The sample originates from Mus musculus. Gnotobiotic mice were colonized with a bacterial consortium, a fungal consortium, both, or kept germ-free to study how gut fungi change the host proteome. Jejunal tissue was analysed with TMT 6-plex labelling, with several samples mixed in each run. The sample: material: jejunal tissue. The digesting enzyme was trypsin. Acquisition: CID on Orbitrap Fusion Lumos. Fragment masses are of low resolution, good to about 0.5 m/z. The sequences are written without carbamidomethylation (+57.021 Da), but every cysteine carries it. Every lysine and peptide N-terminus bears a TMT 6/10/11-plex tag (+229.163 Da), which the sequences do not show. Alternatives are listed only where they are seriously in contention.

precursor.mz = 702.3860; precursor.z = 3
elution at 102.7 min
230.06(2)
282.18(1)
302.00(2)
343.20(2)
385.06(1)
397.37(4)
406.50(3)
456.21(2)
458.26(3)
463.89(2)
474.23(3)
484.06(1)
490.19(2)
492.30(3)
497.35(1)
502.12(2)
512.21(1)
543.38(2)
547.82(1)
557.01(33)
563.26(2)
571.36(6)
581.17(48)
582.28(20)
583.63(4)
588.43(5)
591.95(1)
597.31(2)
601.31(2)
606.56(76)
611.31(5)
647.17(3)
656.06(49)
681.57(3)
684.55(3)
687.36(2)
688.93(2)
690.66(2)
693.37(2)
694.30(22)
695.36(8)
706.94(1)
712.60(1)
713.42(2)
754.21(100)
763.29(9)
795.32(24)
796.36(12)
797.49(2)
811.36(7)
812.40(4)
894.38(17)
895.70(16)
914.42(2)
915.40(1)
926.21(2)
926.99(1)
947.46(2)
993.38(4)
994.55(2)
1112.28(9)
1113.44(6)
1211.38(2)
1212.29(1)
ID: GPQVTVDGEVVTLPVATGH [99%]
Molecular formula: C90[13C]4H154N23[15N]O30 | Calculated monoisotopic mass: 2104.1367 Da | Intensity explained: 62% | Backbone bonds with an ion: 7 of 18 | Source protein: Mucin-2 (Fcgbp, E9Q9C6) | Specificity: one end was not made by the enzyme | Order not shown by the fragments: G1-V4, T5-V6, D7-E9, P14-H19
Interpreted peaks: 557.01 (b9++), 581.17 (y6+), 582.28 (y6+ isotope), 597.31 (b10-H2O++), 606.56 (b10++), 611.31 (b4+), 656.06 (b11++), 694.30 (y7+), 763.29 (b13++), 795.32 (y8+), 796.36 (y8+ isotope), 811.36 (b6+), 812.40 (b6+ isotope), 894.38 (y9+), 993.38 (y10+), 994.55 (y10+ isotope), 1112.28 (b9+), 1113.44 (b9+ isotope)